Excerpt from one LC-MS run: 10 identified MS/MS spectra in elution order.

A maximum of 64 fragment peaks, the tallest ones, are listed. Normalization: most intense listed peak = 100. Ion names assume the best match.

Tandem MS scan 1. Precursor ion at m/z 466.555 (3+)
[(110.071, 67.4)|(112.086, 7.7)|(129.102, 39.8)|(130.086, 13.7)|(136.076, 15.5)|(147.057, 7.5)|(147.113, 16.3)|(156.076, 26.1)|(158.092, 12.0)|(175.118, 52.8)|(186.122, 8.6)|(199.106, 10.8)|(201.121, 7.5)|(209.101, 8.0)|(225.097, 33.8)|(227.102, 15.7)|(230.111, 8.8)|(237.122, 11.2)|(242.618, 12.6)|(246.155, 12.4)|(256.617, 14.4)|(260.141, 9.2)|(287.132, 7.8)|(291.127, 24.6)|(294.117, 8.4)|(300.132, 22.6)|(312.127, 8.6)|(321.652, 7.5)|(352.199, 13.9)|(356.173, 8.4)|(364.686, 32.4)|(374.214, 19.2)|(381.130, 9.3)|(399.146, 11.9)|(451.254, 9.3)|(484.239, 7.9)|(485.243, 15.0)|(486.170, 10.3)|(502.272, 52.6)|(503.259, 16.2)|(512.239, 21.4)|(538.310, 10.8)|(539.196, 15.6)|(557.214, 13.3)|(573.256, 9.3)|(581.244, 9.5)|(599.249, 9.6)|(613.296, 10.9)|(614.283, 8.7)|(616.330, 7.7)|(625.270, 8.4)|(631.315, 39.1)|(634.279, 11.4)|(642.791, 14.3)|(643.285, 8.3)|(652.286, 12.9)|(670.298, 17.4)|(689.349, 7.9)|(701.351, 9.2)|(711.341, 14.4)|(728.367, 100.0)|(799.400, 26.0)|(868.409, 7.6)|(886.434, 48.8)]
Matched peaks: y1 at 175.12 | y2 at 246.16 | y3 at 374.21 | y4 at 502.27 | y5 at 631.32 | y6 at 728.37 | y6^2+ at 364.69 | y7 at 799.40 | y8 at 886.43 | y11^2+ at 642.79 | b4^2+ at 256.62 | b5^2+ at 300.13 | b6 at 670.30 | y1-NH3 at 158.09 | y4-NH3 at 485.24 | y5-H2O at 613.30 | y5-NH3 at 614.28 | y6-NH3 at 711.34 | y6-NH3^2+ at 356.17 | y11-NH3^2+ at 634.28 | b5-H2O at 581.24 | b5-H2O^2+ at 291.13 | b6-H2O at 652.29 | a2 at 260.14 | int. PE-CO at 199.11 | int. SH at 225.10 | int. PE at 227.10 | int. SHS-H2O at 294.12 | int. SHS at 312.13 | int. C[+71.0371]SH-H2O at 381.13 | int. C[+71.0371]SH at 399.15 | Imm-H at 110.07 | Imm-R-NH3 at 112.09
Match: IC[+71.0371]SHSAPEQQAR
Estimated confidence: probable, 90%
Lower-ranked matches: -

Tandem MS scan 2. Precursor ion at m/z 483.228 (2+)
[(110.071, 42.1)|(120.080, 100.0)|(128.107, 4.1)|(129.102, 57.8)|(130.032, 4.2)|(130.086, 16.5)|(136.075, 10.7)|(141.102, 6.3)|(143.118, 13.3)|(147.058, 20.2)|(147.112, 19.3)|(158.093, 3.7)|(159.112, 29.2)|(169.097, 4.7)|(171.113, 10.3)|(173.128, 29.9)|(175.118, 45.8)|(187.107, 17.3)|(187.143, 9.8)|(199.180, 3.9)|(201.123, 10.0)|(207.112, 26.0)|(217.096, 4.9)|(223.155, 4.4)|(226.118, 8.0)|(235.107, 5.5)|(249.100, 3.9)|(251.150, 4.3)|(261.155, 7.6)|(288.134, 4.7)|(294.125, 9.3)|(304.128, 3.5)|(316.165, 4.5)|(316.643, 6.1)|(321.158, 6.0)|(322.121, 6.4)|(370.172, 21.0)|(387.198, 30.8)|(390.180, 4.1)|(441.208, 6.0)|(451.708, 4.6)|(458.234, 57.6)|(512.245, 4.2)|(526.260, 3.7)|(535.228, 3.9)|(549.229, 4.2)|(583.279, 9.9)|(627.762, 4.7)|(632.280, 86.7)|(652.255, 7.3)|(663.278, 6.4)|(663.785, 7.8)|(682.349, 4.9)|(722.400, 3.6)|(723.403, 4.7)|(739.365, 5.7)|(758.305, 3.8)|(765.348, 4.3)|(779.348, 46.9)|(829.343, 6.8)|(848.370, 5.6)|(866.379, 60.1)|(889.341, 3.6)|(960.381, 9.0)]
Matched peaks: y1 at 175.12 | y3 at 387.20 | y4 at 458.23 | y5 at 632.28 | y5^2+ at 316.64 | y6 at 779.35 | y6^2+ at 390.18 | y7 at 866.38 | b2 at 187.11 | y1-NH3 at 158.09 | y3-NH3 at 370.17 | y4-NH3 at 441.21 | y7-H2O at 848.37 | b2-H2O at 169.10 | b3-H2O at 316.17 | a2 at 159.11 | int. SF-CO at 207.11 | int. SF-H2O at 217.10 | int. SF at 235.11 | int. FC[+71.0371]-CO at 294.13 | int. FC[+71.0371] at 322.12 | Imm-F at 120.08
Match: VSFC[+71.0371]APDR
Estimated confidence: probable, 90%
Lower-ranked matches: -

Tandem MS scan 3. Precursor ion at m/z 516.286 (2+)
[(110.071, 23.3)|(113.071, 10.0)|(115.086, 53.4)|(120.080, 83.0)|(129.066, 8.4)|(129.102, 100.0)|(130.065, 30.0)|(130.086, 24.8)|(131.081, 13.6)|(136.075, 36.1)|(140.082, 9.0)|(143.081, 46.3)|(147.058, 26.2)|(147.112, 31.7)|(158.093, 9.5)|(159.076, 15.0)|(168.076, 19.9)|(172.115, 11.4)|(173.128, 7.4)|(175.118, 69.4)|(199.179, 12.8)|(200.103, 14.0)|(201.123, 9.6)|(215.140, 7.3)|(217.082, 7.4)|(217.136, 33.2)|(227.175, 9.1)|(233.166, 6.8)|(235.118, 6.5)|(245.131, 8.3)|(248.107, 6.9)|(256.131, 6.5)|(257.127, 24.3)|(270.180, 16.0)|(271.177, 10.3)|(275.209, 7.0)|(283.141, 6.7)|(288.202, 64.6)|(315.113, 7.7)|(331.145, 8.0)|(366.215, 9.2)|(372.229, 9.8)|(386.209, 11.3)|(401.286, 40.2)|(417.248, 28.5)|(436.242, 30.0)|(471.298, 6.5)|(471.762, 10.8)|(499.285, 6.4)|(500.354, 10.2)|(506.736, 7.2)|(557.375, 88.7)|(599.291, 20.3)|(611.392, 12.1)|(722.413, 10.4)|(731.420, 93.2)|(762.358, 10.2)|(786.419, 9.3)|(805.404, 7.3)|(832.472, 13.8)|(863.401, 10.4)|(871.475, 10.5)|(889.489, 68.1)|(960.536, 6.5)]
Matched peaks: y1 at 175.12 | y2 at 288.20 | y3 at 401.29 | y4 at 500.35 | y5 at 557.38 | y6 at 731.42 | y6^2+ at 366.22 | y7 at 832.47 | y8 at 889.49 | b2 at 143.08 | b3 at 200.10 | y1-NH3 at 158.09 | y2-NH3 at 271.18 | y8-H2O at 871.48 | y8-H2O^2+ at 436.24 | y9-H2O^2+ at 471.76 | b4-H2O at 283.14 | a2 at 115.09 | int. AG at 129.07 | int. GT-CO at 131.08 | int. GT at 159.08 | int. LL-CO at 199.18 | int. LL at 227.18 | int. GVL at 270.18 | int. C[+71.0371]GV at 331.15
Match: AAGTC[+71.0371]GVLLR
Estimated confidence: probable, 90%
Lower-ranked matches: -

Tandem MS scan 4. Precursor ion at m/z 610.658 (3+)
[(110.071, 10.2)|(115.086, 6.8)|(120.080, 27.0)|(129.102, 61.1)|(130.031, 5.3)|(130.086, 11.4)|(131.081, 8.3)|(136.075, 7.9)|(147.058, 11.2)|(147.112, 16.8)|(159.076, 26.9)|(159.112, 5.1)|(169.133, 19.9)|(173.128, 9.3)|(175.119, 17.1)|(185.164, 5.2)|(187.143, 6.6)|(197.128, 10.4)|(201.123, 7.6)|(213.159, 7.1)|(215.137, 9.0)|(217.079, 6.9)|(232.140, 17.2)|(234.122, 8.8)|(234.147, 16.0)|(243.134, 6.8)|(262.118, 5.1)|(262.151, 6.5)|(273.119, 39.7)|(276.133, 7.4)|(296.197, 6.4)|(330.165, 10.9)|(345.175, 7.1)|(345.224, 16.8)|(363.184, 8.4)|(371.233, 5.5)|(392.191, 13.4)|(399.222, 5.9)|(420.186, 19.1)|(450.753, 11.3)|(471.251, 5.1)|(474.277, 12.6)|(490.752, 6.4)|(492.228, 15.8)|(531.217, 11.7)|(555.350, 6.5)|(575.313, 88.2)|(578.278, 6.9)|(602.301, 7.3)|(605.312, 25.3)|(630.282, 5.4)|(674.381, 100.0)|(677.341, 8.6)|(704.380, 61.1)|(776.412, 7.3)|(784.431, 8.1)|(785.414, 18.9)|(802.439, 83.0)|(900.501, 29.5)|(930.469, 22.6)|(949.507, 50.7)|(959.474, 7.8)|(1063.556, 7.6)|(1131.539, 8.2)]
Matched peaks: y1 at 147.11 | y2 at 234.15 | y3 at 363.18 | y4 at 492.23 | y5 at 605.31 | y6 at 704.38 | y8 at 900.50 | y8^2+ at 450.75 | b5 at 555.35 | b8 at 930.47 | y1-H2O at 129.10 | y1-NH3 at 130.09 | y3-H2O at 345.18 | int. PVV at 296.20
Match: IKELASC[+71.0371]NPVVLEESK
Estimated confidence: probable, 90%
Lower-ranked matches: -
Likely also present: TGNFQVTELGR (2+, m/z 611.31): b2 at 159.08 | y1 at 175.12 | y2 at 232.14 | b3 at 273.12 | y3 at 345.22 | b4 at 420.19 | y5 at 575.31 | y6 at 674.38 | y7 at 802.44 | y8 at 949.51 | y9 at 1063.56

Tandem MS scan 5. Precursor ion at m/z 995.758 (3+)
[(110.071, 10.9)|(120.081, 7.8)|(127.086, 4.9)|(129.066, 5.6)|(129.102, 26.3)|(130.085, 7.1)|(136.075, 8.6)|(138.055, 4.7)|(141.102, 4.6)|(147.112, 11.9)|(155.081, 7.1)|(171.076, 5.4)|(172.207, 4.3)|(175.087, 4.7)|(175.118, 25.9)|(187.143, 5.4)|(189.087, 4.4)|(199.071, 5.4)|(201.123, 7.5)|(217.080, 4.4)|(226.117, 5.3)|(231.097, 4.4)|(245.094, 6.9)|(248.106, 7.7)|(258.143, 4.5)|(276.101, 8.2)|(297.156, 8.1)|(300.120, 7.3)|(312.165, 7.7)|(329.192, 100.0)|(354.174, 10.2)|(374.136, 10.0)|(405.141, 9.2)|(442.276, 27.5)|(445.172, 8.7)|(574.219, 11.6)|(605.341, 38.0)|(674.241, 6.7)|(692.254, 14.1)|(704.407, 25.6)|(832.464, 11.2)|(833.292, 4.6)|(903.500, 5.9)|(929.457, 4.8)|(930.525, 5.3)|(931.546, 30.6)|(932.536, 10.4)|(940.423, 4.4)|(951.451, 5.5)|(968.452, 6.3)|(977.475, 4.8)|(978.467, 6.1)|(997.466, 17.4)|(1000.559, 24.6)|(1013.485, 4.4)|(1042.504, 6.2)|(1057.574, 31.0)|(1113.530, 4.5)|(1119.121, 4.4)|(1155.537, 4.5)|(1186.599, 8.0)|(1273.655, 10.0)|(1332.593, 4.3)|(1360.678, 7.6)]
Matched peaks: y1 at 175.12 | y3 at 329.19 | y4 at 442.28 | y5 at 605.34 | y6 at 704.41 | y7 at 832.46 | y8 at 903.50 | y9 at 1000.56 | y10 at 1057.57 | y12 at 1273.66 | y13 at 1360.68 | b2 at 276.10 | b3 at 405.14 | b6 at 692.25 | y3-NH3 at 312.17 | b6-H2O at 674.24 | a2 at 248.11 | int. GP-CO at 127.09 | int. GP at 155.08 | int. TS-H2O at 171.08 | int. TS at 189.09 | int. ES-H2O at 199.07 | int. ES at 217.08 | int. GPA at 226.12 | int. ET at 231.10 | int. PM[+15.9949] at 245.09 | int. PAQ at 297.16 | int. GPAQ at 354.17 | int. EPM[+15.9949] at 374.14 | int. PM[+15.9949]EA at 445.17 | int. PM[+15.9949]EAE at 574.22 | Imm-Y at 136.08
Match: TC[+71.0371]ETGEPM[+15.9949]EAESGDTSSEGPAQVYLPGR
Estimated confidence: probable, 90%
Lower-ranked matches: -

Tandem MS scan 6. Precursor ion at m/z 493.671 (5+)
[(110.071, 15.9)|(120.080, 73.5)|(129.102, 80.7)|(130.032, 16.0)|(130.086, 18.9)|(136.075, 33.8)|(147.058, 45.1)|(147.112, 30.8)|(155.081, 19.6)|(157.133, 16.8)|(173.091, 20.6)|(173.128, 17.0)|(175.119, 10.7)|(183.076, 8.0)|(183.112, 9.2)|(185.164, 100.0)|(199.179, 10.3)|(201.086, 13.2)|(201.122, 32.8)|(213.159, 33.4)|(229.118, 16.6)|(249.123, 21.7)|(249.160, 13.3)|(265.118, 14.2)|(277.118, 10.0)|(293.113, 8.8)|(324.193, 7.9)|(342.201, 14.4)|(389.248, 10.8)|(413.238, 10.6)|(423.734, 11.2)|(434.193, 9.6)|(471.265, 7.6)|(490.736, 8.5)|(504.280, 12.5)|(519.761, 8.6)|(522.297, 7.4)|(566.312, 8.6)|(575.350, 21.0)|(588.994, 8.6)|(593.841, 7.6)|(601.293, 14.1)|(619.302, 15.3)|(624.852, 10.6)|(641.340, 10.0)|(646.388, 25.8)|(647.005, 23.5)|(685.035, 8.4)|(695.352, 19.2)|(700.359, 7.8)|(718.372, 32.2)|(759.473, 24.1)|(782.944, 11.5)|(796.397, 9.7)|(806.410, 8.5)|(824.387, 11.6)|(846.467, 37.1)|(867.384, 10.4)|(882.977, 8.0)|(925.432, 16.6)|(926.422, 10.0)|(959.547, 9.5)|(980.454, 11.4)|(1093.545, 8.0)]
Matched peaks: y1 at 147.11 | y3 at 389.25 | y4 at 504.28 | y5 at 619.30 | y6 at 718.37 | y7 at 846.47 | y7^2+ at 423.73 | y8 at 959.55 | y10^2+ at 593.84 | y13^2+ at 782.94 | y13^3+ at 522.30 | y15^2+ at 882.98 | y15^3+ at 588.99 | y16^3+ at 647.01 | b2 at 213.16 | b3 at 342.20 | b4 at 413.24 | b6 at 700.36 | y1-H2O at 129.10 | y1-NH3 at 130.09 | y5-H2O at 601.29 | b3-H2O at 324.19 | a2 at 185.16 | Imm-H at 110.07
Match: LVEALC[+71.0371]AEHQINLIKVDDNKK
Estimated confidence: probable, 90%
Lower-ranked matches: -

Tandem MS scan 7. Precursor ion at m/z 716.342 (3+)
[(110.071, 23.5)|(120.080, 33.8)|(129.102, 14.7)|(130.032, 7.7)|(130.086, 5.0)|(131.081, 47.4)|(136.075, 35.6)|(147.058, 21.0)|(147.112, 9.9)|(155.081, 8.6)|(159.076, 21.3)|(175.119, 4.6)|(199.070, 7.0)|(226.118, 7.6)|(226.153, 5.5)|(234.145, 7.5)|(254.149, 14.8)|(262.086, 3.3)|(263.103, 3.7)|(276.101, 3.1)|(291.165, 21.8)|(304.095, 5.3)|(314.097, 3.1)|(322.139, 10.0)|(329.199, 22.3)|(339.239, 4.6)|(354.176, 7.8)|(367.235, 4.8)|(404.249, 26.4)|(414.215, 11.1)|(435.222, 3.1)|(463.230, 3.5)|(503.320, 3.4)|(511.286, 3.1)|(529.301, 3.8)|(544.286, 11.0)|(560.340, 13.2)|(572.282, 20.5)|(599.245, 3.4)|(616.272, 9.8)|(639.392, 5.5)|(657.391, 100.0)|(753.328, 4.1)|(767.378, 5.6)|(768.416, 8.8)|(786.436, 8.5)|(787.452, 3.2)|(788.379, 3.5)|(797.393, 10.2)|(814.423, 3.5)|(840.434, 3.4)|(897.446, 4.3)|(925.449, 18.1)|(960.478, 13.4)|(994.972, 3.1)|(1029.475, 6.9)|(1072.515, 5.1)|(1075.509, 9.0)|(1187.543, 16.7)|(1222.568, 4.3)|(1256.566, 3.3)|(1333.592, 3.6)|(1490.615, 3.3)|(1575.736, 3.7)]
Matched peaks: y1 at 147.11 | y2 at 234.15 | y3 at 291.17 | y4 at 404.25 | y5 at 503.32 | y6 at 560.34 | y7 at 657.39 | y7^2+ at 329.20 | y8 at 786.44 | y9 at 960.48 | y10 at 1075.51 | y11 at 1222.57 | y14 at 1575.74 | y14^2+ at 788.38 | y17^2+ at 994.97 | b2 at 159.08 | b3 at 322.14 | b4 at 435.22 | b5 at 572.28 | b7 at 797.39 | b8 at 925.45 | b8^2+ at 463.23 | b9 at 1072.52 | b10 at 1187.54 | y1-H2O at 129.10 | y1-NH3 at 130.09 | y8-H2O at 768.42 | y12-NH3 at 1333.59 | a2 at 131.08 | a5 at 544.29 | int. PG at 155.08 | int. PQ at 226.12 | int. PGV at 254.15 | int. FD at 263.10 | int. C[+71.0371]E-CO at 276.10 | int. C[+71.0371]E at 304.10 | int. PQQ at 354.18 | int. PGVL at 367.24 | int. YLH at 414.22 | int. PGVLGS at 511.29 | int. PQQFD at 616.27 | Imm-H at 110.07 | Imm-F at 120.08 | Imm-Y at 136.08
Match: SAYLHPQQFDC[+71.0371]EPGVLGSK
Estimated confidence: probable, 90%
Lower-ranked matches: -

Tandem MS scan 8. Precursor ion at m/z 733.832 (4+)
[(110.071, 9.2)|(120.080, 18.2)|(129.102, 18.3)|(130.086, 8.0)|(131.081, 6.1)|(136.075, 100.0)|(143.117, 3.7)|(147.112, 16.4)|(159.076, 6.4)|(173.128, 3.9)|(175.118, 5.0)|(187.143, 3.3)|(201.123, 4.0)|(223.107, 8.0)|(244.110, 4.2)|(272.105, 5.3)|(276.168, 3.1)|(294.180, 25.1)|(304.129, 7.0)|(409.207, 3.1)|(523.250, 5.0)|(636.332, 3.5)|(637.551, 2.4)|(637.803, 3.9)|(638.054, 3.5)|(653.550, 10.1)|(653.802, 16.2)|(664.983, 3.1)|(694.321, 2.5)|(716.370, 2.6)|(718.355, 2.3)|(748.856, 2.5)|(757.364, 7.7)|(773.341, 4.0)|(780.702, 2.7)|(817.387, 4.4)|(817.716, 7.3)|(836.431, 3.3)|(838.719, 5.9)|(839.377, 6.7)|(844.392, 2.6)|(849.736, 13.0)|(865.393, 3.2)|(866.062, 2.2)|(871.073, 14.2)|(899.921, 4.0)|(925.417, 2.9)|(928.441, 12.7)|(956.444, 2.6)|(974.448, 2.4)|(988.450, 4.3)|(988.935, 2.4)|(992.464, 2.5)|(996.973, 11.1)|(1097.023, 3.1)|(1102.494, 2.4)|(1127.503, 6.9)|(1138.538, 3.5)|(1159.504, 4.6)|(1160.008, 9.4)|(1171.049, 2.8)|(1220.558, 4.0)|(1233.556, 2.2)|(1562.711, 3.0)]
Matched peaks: y1 at 147.11 | y2 at 294.18 | y3 at 409.21 | y4 at 523.25 | y5 at 636.33 | y12^2+ at 757.36 | y16^2+ at 928.44 | y17^2+ at 996.97 | y17^3+ at 664.98 | y19^2+ at 1097.02 | y20^3+ at 780.70 | y21^3+ at 838.72 | y22^3+ at 871.07 | y22^4+ at 653.55 | y23^3+ at 925.42 | y23^4+ at 694.32 | b2 at 159.08 | y1-H2O at 129.10 | y1-NH3 at 130.09 | y2-H2O at 276.17 | y12-NH3^2+ at 748.86 | y17-NH3^2+ at 988.45 | b3-H2O at 304.13 | a2 at 131.08 | int. SL-CO at 173.13 | int. SL at 201.12 | int. PC[+71.0371]-CO at 244.11 | int. PC[+71.0371] at 272.11 | Imm-H at 110.07 | Imm-F at 120.08 | Imm-Y at 136.08 | y22^4+ isotope at 653.80
Match: ASYPC[+71.0371]M[+15.9949]SLHGGIDQYDRDSIINDFK
Estimated confidence: probable, 90%
Lower-ranked matches: -

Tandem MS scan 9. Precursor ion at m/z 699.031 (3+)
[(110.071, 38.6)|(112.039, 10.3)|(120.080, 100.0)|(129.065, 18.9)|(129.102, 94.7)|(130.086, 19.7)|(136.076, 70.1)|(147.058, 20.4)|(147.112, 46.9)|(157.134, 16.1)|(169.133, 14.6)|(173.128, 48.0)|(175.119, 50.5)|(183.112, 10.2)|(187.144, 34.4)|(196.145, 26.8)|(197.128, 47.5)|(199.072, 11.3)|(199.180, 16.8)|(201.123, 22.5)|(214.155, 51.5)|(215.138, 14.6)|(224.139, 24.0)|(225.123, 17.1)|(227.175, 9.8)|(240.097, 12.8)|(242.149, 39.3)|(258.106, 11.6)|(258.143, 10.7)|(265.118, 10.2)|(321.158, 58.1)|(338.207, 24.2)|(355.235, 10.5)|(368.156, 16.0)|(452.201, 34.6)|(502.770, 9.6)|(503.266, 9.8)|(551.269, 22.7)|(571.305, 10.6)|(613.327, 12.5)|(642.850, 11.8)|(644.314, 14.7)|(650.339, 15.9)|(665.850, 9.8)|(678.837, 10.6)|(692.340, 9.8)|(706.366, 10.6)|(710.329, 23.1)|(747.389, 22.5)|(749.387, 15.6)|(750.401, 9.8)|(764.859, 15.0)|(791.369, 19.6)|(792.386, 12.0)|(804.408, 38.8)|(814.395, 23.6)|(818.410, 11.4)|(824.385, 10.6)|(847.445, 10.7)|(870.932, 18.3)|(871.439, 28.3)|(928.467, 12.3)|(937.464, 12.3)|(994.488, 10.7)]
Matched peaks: y1 at 147.11 | y2 at 321.16 | y3 at 452.20 | y4 at 551.27 | y5 at 650.34 | y6 at 747.39 | y7 at 804.41 | y11^2+ at 678.84 | y13^2+ at 764.86 | y14^2+ at 814.40 | y15^2+ at 870.93 | b2 at 242.15 | b3 at 355.24 | y1-H2O at 129.10 | y1-NH3 at 130.09 | b2-H2O at 224.14 | b2-NH3 at 225.12 | b3-NH3 at 338.21 | b12-H2O^2+ at 665.85 | a2 at 214.16 | Imm-H at 110.07 | y15^2+ isotope at 871.44
Match: QLILVGDHC[+71.0371]QLGPVVMC[+71.0371]K
Estimated confidence: probable, 90%
Lower-ranked matches: -

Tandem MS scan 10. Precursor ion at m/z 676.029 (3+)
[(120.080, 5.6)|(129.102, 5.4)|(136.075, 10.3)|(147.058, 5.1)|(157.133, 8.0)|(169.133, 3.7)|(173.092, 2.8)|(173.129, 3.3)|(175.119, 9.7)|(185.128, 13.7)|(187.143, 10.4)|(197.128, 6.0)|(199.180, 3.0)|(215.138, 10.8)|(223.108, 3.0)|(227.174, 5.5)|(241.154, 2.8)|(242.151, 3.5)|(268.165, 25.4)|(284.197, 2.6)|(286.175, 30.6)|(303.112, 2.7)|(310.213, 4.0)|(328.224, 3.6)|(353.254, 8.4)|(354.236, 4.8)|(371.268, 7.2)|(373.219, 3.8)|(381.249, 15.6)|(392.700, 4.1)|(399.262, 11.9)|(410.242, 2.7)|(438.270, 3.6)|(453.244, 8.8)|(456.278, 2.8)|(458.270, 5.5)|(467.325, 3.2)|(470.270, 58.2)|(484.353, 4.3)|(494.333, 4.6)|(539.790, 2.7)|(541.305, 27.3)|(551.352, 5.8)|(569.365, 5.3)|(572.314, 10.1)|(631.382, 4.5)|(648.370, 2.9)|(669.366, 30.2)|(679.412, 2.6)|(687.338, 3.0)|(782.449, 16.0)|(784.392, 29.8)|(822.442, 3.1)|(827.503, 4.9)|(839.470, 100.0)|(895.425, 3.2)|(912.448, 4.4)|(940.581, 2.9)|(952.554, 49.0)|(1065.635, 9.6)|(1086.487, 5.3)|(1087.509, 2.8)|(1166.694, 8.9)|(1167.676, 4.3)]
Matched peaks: y1 at 175.12 | y4 at 458.27 | y5 at 572.31 | y6 at 687.34 | y7 at 784.39 | y7^2+ at 392.70 | y8 at 912.45 | y9 at 1086.49 | b5 at 631.38 | b7 at 827.50 | b8 at 940.58 | y8-NH3 at 895.43 | Imm-F at 120.08
Match: LKELFPVLC[+71.0371]QPDNPSVR
Estimated confidence: probable, 90%
Lower-ranked matches: -
Likely also present: LATLLGLQAPPTR (2+, m/z 675.91): b2 at 185.13 | b3 at 286.18 | y3 at 373.22 | b4 at 399.26 | y4 at 470.27 | y5 at 541.31 | b6 at 569.37 | y6 at 669.37 | y7 at 782.45 | y8 at 839.47 | y9 at 952.55 | y10 at 1065.64

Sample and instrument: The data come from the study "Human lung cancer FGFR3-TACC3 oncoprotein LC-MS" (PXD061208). Source species: Homo sapiens. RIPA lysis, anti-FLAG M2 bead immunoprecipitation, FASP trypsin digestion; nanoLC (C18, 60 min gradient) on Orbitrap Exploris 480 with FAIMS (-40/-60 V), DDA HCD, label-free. The sample: strain: A549; material: cell lysate immunoprecipitate; genotype: FGFR3 overexpression; extract: anti-FLAG immunoprecipitation. The enzyme used for digestion was trypsin. Instrument: Orbitrap Exploris 480 (fragmentation by HCD).